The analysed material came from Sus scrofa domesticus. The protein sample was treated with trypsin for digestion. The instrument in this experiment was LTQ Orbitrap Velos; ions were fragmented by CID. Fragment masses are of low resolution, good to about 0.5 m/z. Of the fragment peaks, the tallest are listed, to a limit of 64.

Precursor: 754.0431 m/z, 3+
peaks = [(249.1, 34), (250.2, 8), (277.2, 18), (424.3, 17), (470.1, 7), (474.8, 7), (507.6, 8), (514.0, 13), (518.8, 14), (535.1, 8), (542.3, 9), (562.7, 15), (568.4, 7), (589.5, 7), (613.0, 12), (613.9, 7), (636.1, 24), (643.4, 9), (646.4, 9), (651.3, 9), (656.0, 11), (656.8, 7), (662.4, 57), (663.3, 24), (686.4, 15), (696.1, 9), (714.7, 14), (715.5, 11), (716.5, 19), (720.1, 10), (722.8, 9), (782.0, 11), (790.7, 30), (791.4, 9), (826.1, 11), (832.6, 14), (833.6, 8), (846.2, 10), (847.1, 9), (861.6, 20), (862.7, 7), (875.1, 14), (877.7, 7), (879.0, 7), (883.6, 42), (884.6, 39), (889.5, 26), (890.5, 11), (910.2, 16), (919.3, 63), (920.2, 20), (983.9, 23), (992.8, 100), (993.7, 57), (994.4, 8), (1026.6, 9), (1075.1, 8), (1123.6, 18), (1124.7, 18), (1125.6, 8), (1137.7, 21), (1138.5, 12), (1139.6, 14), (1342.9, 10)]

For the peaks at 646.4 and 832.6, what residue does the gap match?
The peaks are 186.2 apart, matching tryptophan (W) with residue mass 186.1.

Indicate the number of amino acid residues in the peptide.
Residues: 20.

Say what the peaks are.
646.4 y_6; 832.6 y_7; 889.5 y_8; 1026.6 y_9; 514.0 y_9(2+); 1123.6 y_10; 562.7 y_10(2+); 636.1 y_11(2+); 790.7 y_14(2+); 883.6 y_16(2+); 589.5 y_16(3+); 919.3 y_17(2+); 613.0 y_17(3+); 992.8 y_18(2+); 716.5 y_19(3+); 277.2 b_2; 424.3 b_3; 1137.7 b_10; 686.4 b_12(2+); 249.1 a_2; 662.4 y_18(3+) or y_12-H2O(2+); 833.6 y_7+i; 890.5 y_8+i; 1138.5 b_10+i

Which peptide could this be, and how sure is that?
IYFAGEHTAFPHGWVETAVK (prob. 99%)